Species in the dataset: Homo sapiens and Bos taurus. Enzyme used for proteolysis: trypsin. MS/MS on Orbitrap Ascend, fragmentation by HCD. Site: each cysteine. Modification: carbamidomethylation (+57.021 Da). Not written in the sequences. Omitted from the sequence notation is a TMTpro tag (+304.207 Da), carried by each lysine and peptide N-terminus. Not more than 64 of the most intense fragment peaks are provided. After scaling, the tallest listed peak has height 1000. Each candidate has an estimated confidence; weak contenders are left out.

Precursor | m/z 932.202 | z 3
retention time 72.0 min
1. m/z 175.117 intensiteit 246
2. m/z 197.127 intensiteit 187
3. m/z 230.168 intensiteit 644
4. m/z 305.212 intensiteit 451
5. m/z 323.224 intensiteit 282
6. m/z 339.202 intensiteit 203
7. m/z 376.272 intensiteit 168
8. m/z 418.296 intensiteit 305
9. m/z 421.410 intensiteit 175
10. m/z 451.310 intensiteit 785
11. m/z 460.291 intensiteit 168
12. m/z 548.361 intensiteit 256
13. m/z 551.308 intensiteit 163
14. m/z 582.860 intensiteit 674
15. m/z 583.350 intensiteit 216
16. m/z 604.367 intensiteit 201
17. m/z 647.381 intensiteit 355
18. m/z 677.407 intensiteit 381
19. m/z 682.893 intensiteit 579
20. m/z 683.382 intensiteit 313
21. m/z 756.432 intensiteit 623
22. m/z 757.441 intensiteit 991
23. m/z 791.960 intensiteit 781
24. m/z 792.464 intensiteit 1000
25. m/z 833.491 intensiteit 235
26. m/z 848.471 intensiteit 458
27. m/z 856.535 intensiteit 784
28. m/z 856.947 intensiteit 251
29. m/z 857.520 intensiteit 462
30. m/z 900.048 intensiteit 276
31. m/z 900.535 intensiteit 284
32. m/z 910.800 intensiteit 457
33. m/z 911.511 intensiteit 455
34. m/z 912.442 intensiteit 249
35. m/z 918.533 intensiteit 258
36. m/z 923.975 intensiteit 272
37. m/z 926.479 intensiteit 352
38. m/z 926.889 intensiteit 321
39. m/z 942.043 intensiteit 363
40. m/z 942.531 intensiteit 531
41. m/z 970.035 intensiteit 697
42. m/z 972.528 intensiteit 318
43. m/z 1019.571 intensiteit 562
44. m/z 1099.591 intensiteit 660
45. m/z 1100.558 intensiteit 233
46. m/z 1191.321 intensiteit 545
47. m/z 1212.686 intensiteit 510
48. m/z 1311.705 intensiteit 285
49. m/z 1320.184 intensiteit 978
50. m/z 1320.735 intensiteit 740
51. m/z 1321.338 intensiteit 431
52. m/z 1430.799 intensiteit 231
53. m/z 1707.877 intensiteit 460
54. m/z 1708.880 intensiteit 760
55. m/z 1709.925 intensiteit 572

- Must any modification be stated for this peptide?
  Nope.

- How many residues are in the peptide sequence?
  It has 20 residues.

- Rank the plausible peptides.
  #1 IKAQDEAFALQDVPLSSVVR, 90%

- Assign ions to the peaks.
  175.117 y1, 305.212 tag ion, 418.296 b1, 460.291 y4, 582.860 b5++, 647.381 b6++, 682.893 b7++, 756.432 b8++, 757.441 y7, 791.960 b9++, 792.464 b9++ iso1, 970.035 b12++, 1019.571 b13++, 1099.591 y10, 1212.686 y11, 1430.799 y13

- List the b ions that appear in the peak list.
  b1, b5, b6, b7, b8, b9, b12 and b13.

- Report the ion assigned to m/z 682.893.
  m/z: 682.893 | Ion: b7++ | Description: the first 7 residues (IKAQDEA), charge 2+

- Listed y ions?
  y1, y4, y7, y10, y11 and y13.